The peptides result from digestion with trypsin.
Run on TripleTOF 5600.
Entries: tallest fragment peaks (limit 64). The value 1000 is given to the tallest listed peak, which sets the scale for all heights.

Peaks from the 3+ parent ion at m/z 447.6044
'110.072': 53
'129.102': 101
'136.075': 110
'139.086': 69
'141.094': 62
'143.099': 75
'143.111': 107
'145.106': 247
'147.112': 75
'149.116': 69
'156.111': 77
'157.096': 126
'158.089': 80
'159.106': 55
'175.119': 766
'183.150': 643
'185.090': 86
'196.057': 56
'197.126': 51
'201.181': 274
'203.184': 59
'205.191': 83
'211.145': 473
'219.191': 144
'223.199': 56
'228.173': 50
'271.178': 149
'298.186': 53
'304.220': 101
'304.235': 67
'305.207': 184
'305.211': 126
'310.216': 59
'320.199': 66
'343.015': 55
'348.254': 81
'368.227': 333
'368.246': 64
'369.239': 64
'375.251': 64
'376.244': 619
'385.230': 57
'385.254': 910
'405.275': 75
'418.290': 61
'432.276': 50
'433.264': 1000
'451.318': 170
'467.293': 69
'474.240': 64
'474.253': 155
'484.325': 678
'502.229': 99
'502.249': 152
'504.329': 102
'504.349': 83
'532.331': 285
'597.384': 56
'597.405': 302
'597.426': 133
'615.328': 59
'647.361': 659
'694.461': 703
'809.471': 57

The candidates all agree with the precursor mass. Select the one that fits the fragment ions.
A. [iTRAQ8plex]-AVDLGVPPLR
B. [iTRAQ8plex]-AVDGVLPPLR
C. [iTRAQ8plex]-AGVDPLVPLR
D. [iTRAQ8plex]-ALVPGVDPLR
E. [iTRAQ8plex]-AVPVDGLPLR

C, namely [iTRAQ8plex]-AGVDPLVPLR. Matched ions (b and y): 3 for A, 5 for B, 9 for C, 3 for D and 4 for E.

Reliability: very likely, 90%
Peak identities:
175.119 → y1
385.254 → y3
484.325 → y4
597.405 → y5
694.461 → y6
809.471 → y7
376.244 → b1
433.264 → b2
532.331 → b3
647.361 → b4
158.089 → y1-NH3
271.178 → y2-NH3
368.227 → y3-NH3
467.293 → y4-NH3
348.254 → a1
405.275 → a2
504.349 → a3
129.102 → int(GV-CO)
157.096 → int(GV)
183.150 → int(PL-CO)
197.126 → int(VP)
211.145 → int(PL)
305.211 → whole tag